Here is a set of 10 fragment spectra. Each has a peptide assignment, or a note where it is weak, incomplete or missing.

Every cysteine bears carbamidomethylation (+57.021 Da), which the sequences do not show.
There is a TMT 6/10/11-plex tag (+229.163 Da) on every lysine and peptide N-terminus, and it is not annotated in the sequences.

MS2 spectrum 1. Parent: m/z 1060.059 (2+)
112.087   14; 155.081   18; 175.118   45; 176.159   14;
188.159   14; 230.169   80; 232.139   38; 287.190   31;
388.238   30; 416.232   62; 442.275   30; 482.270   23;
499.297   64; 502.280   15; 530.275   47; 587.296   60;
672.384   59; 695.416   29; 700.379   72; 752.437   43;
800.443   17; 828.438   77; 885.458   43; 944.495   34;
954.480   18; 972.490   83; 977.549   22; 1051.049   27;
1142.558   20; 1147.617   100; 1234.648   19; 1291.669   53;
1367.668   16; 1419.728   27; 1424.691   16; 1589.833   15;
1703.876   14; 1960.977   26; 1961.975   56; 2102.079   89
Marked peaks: no ion series assigned
Assignment: no confident match

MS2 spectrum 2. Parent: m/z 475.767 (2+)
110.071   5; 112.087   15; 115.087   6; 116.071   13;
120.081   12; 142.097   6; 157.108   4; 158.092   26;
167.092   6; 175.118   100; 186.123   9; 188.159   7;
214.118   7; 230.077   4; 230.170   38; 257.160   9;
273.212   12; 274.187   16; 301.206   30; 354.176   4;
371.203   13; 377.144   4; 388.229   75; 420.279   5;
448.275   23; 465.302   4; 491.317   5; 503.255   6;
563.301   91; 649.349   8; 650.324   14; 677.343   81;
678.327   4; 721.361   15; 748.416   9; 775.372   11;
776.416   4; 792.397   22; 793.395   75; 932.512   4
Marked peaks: 112.087 immonium R-NH3 | 120.081 immonium F | 157.108 y1-H2O | 158.092 y1-NH3 | 175.118 y1 | 230.077 GGD internal | 230.170 cleaved tag | 257.160 y2-NH3 | 273.212 a1 | 274.187 y2 | 301.206 b1 | 371.203 y3-H2O | 377.144 FGGD internal | 420.279 a2 | 448.275 b2 | 503.255 y5 | 649.349 a5 | 650.324 y6 | 677.343 b5 | 748.416 a6 | 776.416 b6
Assignment: AFGGDVR
Chance of being right: 0.25

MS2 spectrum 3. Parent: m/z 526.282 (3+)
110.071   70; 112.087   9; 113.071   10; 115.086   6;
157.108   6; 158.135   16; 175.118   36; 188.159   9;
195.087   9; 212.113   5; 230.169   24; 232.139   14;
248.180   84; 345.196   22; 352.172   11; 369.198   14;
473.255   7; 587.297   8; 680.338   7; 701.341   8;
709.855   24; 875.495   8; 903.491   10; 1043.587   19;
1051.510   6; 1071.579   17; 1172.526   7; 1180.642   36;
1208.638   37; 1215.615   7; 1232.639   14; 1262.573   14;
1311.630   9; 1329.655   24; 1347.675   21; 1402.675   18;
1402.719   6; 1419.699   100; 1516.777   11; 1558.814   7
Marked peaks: no ion series assigned
Assignment: none found

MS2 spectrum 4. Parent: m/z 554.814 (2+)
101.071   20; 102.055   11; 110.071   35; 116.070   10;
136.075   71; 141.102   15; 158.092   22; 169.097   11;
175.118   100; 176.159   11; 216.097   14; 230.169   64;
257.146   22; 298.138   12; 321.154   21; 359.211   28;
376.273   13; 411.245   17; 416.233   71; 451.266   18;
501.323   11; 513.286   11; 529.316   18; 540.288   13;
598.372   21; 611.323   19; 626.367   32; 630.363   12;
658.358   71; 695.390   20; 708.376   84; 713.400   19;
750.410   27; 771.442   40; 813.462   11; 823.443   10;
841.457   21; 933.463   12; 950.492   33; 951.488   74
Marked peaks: 102.055 immonium E | 136.075 immonium Y | 158.092 y1-NH3 | 175.118 y1 | 230.169 cleaved tag | 321.154 y2-NH3 | 359.211 b1 | 416.233 b2 | 451.266 y3 | 501.323 a3 | 529.316 b3 | 630.363 a4 | 658.358 b4 | 750.410 y6 | 771.442 b5
Assignment: EGLELYR
Chance of being right: 0.85
Matched intensity: 51%
Bond coverage: 6 of 6
Species: Nematostella vectensis
Residues the ladder does not order: none

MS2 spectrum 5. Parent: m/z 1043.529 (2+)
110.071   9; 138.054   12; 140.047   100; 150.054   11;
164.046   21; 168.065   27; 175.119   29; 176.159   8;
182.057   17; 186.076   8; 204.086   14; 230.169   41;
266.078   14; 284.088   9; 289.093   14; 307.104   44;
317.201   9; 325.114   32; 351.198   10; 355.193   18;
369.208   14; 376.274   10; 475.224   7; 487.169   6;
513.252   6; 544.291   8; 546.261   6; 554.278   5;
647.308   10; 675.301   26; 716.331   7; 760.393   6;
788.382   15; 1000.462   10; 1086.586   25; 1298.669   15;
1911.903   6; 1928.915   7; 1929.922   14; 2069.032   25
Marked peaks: no ion series assigned
Assignment: no peptide assigned

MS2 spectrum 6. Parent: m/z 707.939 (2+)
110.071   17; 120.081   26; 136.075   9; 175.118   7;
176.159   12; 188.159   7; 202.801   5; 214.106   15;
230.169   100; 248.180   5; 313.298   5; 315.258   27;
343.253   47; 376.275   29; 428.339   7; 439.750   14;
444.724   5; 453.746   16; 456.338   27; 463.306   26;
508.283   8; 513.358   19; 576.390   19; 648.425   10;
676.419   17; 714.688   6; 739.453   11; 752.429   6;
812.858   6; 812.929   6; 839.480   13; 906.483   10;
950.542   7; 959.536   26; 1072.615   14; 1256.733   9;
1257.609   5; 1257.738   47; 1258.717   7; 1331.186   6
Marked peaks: 136.075 immonium Y | 230.169 cleaved tag | 315.258 a1 | 343.253 b1 | 376.275 y1 | 428.339 a2 | 456.338 b2 | 463.306 y2 | 513.358 b3 | 576.390 y3 | 648.425 a4 | 676.419 b4 | 739.453 y4 | 839.480 b5 | 959.536 y6 | 1072.615 y7
Assignment: LIGYYISK
Chance of being right: 0.98
Matched intensity: 61%
Bond coverage: 7 of 7
Species: Nematostella vectensis
Residues the ladder does not order: none

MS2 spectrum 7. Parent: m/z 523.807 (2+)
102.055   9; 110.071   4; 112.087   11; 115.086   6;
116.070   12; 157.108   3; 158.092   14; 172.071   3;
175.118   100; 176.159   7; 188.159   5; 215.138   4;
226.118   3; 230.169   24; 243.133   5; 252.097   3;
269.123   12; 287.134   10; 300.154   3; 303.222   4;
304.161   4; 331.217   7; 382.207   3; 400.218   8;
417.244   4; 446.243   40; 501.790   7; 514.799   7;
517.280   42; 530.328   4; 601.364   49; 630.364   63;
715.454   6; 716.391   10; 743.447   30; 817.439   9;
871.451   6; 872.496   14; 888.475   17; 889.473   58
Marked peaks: 102.055 immonium E | 112.087 immonium R-NH3 | 157.108 y1-H2O | 158.092 y1-NH3 | 175.118 y1 | 215.138 LE-CO internal | 230.169 cleaved tag | 243.133 LE internal | 287.134 y2-NH3 | 300.154 DAL internal | 303.222 a1 | 304.161 y2 | 331.217 b1 | 400.218 y3-NH3 | 417.244 y3 | 446.243 b2 | 514.799 precursor-H2O 2+ | 517.280 b3 | 530.328 y4 | 601.364 y5 | 630.364 b4 | 715.454 a5 | 716.391 y6 | 743.447 b5 | 872.496 b6
Assignment: TDALLER
Chance of being right: 0.45
Other contenders: TDAILER (0.45)
The I/L forms fit the peaks equally well.

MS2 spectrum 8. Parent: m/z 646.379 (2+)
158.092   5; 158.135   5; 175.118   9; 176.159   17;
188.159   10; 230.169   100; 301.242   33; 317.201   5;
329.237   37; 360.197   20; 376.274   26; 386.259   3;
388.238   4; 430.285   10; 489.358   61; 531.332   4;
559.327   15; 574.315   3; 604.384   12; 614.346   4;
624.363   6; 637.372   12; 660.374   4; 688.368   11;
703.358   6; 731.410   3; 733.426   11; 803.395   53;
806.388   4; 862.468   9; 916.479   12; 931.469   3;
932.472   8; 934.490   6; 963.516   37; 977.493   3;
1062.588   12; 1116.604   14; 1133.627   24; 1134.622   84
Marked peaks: 230.169 cleaved tag | 301.242 a1 | 329.237 b1 | 376.274 y1 | 430.285 b2 | 489.358 y2 | 531.332 a3 | 559.327 b3 | 604.384 y3 | 637.372 precursor-H2O 2+ | 660.374 a4 | 688.368 b4 | 733.426 y4 | 803.395 b5 | 862.468 y5 | 916.479 b6 | 963.516 y6
Assignment: VTEEDLK
Chance of being right: 0.95
Matched intensity: 63%
Bond coverage: 6 of 6
Species: Nematostella vectensis
Residues the ladder does not order: none

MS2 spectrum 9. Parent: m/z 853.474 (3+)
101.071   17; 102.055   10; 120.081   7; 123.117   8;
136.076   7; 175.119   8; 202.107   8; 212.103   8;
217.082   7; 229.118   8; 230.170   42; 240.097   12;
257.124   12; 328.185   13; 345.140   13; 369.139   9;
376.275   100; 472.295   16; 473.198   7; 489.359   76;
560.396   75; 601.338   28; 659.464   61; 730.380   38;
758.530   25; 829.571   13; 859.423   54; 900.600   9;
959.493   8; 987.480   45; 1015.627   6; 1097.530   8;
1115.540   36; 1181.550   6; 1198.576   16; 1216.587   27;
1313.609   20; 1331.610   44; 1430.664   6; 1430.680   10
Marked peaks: 101.071 immonium Q | 102.055 immonium E | 217.082 TD internal | 229.118 LD internal | 230.170 cleaved tag | 257.124 QQ internal | 328.185 DVL internal | 345.140 QTD internal | 376.275 y1 | 472.295 b2 | 473.198 QQTD internal | 489.359 y2 | 560.396 y3 | 601.338 b3 | 659.464 y4 | 730.380 b4 | 758.530 y5 | 829.571 y6 | 859.423 b5 | 900.600 y7 | 987.480 b6 | 1015.627 y8 | 1097.530 b7-H2O | 1115.540 b7 | 1198.576 b8-H2O | 1216.587 b8 | 1313.609 b9-H2O | 1331.610 b9 | 1430.680 b10
Assignment: ELEEEQQTDVLDAAVVALK
Chance of being right: 0.99
Matched intensity: 90%
Bond coverage: 17 of 18
Species: Nematostella vectensis
Residues the ladder does not order: E1-L2

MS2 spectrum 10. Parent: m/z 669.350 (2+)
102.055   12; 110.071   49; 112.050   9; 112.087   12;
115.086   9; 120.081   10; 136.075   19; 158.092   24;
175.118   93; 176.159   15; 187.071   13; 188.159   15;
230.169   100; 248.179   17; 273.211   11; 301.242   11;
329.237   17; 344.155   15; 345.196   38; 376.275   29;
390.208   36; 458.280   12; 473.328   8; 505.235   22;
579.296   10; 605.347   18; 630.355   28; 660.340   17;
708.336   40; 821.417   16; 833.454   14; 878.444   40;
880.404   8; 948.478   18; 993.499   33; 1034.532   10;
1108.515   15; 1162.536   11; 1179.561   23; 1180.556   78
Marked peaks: 102.055 immonium E | 112.087 immonium R-NH3 | 120.081 immonium F | 158.092 y1-NH3 | 175.118 y1 | 230.169 cleaved tag | 344.155 y3-NH3 | 345.196 b1 | 579.296 b3 | 630.355 y6 | 660.340 precursor-H2O 2+ | 708.336 b4 | 821.417 b5 | 878.444 b6 | 993.499 y9 | 1034.532 b8
Assignment: DFSEIGVGER
Chance of being right: 0.90
Matched intensity: 51%
Bond coverage: 7 of 9
Species: Nematostella vectensis
Residues the ladder does not order: F2-S3, V7-G8

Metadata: Sample from Nematostella vectensis. The study defines the extracellular matrix proteome (matrisome) of the sea anemone Nematostella vectensis and how it changes across life stages. Decellularized mesoglea from planula larvae (3 dpf), primary polyps (10 dpf) and adults was analysed in biological triplicates by TMT9plex quantitative proteomics with high pH fractionation. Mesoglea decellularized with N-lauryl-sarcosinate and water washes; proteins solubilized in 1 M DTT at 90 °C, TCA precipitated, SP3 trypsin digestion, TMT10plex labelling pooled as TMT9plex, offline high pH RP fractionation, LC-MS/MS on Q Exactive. Enzyme: trypsin. Acquisition instrument: Q Exactive.